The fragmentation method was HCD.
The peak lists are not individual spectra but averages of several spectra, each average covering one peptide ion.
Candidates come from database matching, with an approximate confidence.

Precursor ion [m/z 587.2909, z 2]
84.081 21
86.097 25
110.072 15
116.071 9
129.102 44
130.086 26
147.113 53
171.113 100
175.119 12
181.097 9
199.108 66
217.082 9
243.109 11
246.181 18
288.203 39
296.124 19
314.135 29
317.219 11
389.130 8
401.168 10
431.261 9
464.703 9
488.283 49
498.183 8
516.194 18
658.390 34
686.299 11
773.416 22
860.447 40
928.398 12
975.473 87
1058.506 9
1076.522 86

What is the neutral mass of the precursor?
A neutral mass of 1172.567 Da follows from (m/z − 1.00728) × 2.

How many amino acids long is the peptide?
12 residues in total.

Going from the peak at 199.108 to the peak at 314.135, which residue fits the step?
They sit 115.027 apart, and that matches aspartate (D) (residue mass 115.027).

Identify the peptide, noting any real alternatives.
{"PTDSDAVGNAVK": "99%"}

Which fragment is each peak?
y1+ = 147.11, y2+ = 246.18, y3+ = 317.22, y4+ = 431.26, y5+ = 488.28, y7+ = 658.39, y8+ = 773.42, y9+ = 860.45, y10+ = 975.47, y11+ = 1076.52, b2+ = 199.11, b3+ = 314.14, b4+ = 401.17, b5+ = 516.19, b7+ = 686.30, b10+ = 928.40, y1-H2O+ = 129.10, y1-NH3+ = 130.09, y11-H2O+ = 1058.51, b2-H2O+ = 181.10, b3-H2O+ = 296.12, b5-H2O+ = 498.18, a2+ = 171.11, internal TD = 217.08, internal GNA = 243.11, internal DSDA = 389.13, imm. K-NH3 = 84.08

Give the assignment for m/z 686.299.
Identity of m/z 686.299: b7+ - the first 7 residues (PTDSDAV), charge 1+.